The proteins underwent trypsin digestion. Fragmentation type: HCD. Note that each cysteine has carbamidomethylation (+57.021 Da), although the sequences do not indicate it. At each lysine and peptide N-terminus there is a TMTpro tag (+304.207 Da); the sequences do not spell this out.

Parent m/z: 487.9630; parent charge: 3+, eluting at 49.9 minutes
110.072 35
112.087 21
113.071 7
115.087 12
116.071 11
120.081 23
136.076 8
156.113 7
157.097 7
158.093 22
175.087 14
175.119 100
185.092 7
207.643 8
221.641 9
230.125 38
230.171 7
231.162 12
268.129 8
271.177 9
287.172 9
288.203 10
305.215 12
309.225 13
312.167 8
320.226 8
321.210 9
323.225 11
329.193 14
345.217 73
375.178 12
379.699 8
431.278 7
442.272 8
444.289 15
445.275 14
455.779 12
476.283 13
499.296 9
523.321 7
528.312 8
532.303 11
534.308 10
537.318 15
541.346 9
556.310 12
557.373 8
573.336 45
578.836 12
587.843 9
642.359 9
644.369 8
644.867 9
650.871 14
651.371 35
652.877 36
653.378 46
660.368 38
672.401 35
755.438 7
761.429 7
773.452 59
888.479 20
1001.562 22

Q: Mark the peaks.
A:
175.12  y1
288.20  y2
476.28  y4
573.34  y5
287.17  y5++
660.37  y6
773.45  y7
888.48  y8
1001.56  y9
231.16  b1++
345.22  b3++
445.28  b5++
537.32  b7++
587.84  b8++
158.09  y1-NH3
271.18  y2-NH3
556.31  y5-NH3
642.36  y6-H2O
755.44  y7-H2O
557.37  b2-NH3
672.40  b3-NH3
528.31  b7-H2O++
578.84  b8-H2O++
157.10  internal SP-CO
185.09  internal SP
112.09  R-NH3 immonium
305.22  intact tag

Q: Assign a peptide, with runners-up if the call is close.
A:
  RIDISPSTLR, 99%

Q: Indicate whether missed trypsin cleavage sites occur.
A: The sequence shows 1: after R1.